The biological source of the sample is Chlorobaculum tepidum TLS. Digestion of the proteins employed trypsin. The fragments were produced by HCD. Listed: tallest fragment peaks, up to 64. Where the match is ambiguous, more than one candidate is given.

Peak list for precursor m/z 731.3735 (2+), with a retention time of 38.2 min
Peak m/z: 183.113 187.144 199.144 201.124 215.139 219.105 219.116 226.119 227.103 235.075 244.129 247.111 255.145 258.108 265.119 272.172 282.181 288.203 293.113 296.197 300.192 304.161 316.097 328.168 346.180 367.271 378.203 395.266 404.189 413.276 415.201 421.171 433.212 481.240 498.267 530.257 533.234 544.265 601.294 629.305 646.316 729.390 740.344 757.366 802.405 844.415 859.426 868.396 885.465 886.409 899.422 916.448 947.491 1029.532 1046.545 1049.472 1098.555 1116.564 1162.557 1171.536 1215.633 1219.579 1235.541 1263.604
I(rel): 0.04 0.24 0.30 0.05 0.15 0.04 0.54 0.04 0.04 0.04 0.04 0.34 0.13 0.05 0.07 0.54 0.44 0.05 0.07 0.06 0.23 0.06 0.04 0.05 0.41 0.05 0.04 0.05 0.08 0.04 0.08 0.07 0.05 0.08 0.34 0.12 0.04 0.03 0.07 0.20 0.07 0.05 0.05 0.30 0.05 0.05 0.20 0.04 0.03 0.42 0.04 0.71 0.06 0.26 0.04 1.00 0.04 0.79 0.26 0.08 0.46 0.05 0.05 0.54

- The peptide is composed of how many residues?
  It has 14 residues.

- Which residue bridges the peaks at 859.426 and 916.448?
  With a residue mass of 57.021, glycine (G) matches the gap of 57.022.

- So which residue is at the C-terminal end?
  That is arginine (R).

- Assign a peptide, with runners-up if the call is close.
  M(+15.99)VVSLGGGVLENDR
Confidence in the match: 0.99
Also possible: none

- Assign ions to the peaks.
  b2-CH4SO (183.113), a2 (219.116), b2 (247.111), b3-CH4SO (282.181), b3-H2O (328.168), b3 (346.180), y3 (404.189), b4-H2O (415.201), b4 (433.212), y4 (533.234), y5 (646.316), y7 (802.405), y8 (859.426), y9-NH3 (899.422), y9 (916.448), y10 (1029.532), y11-H2O (1098.555), y11 (1116.564), y12 (1215.633)
Probably co-isolated: VVTLYEQMPEPR (2+, m/z 731.37): b2 (199.144), y2 (272.172), b3 (300.192), b4 (413.276), y4 (498.267), y5 (629.305), y6 (757.366), y7 (886.409), y8 (1049.472), y9 (1162.557), y10 (1263.604)